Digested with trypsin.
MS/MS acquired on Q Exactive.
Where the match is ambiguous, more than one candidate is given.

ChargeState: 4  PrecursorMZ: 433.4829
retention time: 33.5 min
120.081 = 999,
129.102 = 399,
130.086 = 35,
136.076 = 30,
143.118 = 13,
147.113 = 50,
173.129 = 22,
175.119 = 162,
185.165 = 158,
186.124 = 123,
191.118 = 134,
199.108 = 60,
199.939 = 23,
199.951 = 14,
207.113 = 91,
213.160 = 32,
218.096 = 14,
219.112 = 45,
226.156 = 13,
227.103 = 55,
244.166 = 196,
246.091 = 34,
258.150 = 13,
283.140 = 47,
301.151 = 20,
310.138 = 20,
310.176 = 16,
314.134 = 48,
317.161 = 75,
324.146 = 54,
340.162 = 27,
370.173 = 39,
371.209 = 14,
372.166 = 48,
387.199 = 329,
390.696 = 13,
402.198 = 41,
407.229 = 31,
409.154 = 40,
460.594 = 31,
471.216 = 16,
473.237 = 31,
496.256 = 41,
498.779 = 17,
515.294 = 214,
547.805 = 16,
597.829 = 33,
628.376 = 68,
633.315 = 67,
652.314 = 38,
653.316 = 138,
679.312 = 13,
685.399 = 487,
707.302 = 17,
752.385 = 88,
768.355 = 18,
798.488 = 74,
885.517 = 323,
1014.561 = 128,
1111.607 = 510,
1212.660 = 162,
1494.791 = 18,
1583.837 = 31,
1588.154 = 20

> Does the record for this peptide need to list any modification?
No, none.

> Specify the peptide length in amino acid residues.
Peptide length = 16 residues.

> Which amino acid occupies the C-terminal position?
Arginine, i.e. R.

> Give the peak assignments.
120.081 is imm(F), 1111.607 is y10+, 685.399 is y6+, 387.199 is y3+, 885.517 is y8+, 515.294 is y4+, 175.119 is y1+, 1212.660 is y11+, 191.118 is a2+, 1014.561 is y9+, 186.124 is internal-GK, 798.488 is y7+, 628.376 is y5+, 199.108 is internal-TP, 227.103 is internal-PE, 314.134 is internal-PES, 219.112 is b2+, 402.198 is internal-DGKT, 370.173 is y3-NH3+, 597.829 is y11-H2O++, 1583.837 is y15+, 301.151 is internal-DGK, 1494.791 is y14-H2O+, 498.779 is y9-H2O++, 371.209 is y10+++, 258.150 is y4++, 226.156 is internal-KP

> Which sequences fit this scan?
{"FADGKTPESLGIKPDR": "secure"}

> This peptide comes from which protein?
Arginine--tRNA ligase (argS, A0AAE6IVN8, Treponema phagedenis), residues 186 to 201.

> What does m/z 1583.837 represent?
The peak at m/z 1583.837 is assigned to y15+, which represents the last 15 residues (ADGKTPESLGIKPDR), charge 1+.